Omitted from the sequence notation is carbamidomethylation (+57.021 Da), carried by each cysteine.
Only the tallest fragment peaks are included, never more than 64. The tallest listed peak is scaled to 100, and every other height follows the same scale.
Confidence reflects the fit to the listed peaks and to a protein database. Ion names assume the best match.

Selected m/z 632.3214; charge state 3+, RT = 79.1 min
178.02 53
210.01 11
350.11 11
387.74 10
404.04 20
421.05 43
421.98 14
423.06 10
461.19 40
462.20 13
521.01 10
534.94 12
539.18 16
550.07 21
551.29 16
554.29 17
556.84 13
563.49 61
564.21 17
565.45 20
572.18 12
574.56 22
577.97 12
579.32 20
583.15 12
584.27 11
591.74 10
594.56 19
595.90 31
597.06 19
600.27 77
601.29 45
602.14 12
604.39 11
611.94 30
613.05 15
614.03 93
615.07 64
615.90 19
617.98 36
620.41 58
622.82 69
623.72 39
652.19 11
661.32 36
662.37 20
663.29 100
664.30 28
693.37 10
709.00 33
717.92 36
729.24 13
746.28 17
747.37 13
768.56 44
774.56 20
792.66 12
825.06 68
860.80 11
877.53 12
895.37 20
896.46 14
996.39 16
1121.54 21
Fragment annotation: y(6) (661.32); y(7) (774.56); y(7)^2 (387.74); y(14)^2 (768.56); y(15)^2 (825.06); b(6) (663.29); b(10) (1121.54); b(11)^2 (617.98); b(14)^2 (746.28); y(4) or b(4) (461.19); b(13)-H2O^2 or y(13)-H2O^2 (709.00); y(13)^2 or b(13)^2 (717.92); y(6) isotope (662.37); b(6) isotope (664.30)
Likeliest peptide: DMLTSDPYVVLSLGEQK
Chance of being right: 0.99
Modifications: none
Formula: C83H135N19O29S
Monoisotopic mass: 1893.9394 Da
Explained intensity: 30%
Backbone bonds with an ion: 6 of 16
Stretches of unproven order: D1-M2, T4-D6, P7-V10, S12-G14, E15-K17

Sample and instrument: Cleaved with trypsin. The technique used to fragment the peptides was CID. Expect fragment mass errors of up to 0.5 m/z.